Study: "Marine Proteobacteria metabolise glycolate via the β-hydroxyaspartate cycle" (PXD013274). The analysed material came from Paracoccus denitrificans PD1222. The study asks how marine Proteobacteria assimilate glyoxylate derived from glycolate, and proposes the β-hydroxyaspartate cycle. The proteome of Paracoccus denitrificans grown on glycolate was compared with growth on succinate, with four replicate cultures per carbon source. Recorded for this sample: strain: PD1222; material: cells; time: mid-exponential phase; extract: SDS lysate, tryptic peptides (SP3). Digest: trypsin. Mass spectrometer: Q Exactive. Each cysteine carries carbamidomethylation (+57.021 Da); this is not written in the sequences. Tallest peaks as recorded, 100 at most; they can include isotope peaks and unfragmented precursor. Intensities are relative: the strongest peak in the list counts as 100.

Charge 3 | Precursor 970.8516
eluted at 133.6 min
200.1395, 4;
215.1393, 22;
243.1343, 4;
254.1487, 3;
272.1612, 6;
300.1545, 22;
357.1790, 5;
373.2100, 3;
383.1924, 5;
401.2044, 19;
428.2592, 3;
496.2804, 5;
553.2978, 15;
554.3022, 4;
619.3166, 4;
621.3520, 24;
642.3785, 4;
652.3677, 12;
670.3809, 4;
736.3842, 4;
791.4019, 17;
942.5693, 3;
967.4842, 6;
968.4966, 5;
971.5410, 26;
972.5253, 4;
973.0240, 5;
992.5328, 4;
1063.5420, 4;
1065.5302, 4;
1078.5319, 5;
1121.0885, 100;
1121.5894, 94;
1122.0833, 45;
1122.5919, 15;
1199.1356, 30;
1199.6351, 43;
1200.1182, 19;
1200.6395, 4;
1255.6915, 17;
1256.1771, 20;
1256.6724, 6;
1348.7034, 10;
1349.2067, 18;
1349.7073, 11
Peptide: TLGELGVPAEARPELAQLVTEDWFLR, very likely
Modified residues: none
Calculated mass: 2909.5287 Da
Mass error: +1.5 ppm
Matched intensity: 80%
Bond coverage: 9 of 25
Protein match: Iron-containing alcohol dehydrogenase (Pden_3210, A1B6Z7)
Position in protein: 348-373
Precursor neutral mass: 2909.533 Da
Order not fixed by the main ion series: T1-L2, G6-V7, P8-E10, A11-L18, V19-E21, W23-R26
Peak labels:
| m/z | ion |
|---|---|
| 215.1393 | b2 |
| 243.1343 | int. EL |
| 254.1487 | b3-H2O |
| 272.1612 | b3 |
| 300.1545 | int. LGE |
| 357.1790 | int. GELG |
| 373.2100 | a4 |
| 383.1924 | b4-H2O |
| 401.2044 | b4 |
| 496.2804 | b5-H2O |
| 553.2978 | b6-H2O |
| 554.3022 | b6-H2O isotope |
| 621.3520 | y4 |
| 652.3677 | b7-H2O |
| 670.3809 | b7 |
| 736.3842 | y5 |
| 972.5253 | y16(2+) |
| 973.0240 | y16(2+) isotope |
| 1065.5302 | y8 |
| 1121.0885 | y19(2+) |
| 1121.5894 | y19(2+) isotope |
| 1122.0833 | y19(2+) 2nd isotope |
| 1122.5919 | y19(2+) 3rd isotope |
| 1199.1356 | y21(2+) |
| 1199.6351 | y21(2+) isotope |
| 1255.6915 | y22(2+) |
| 1348.7034 | y24(2+) |
| 1349.2067 | y24(2+) isotope |
| 1349.7073 | y24(2+) 2nd isotope |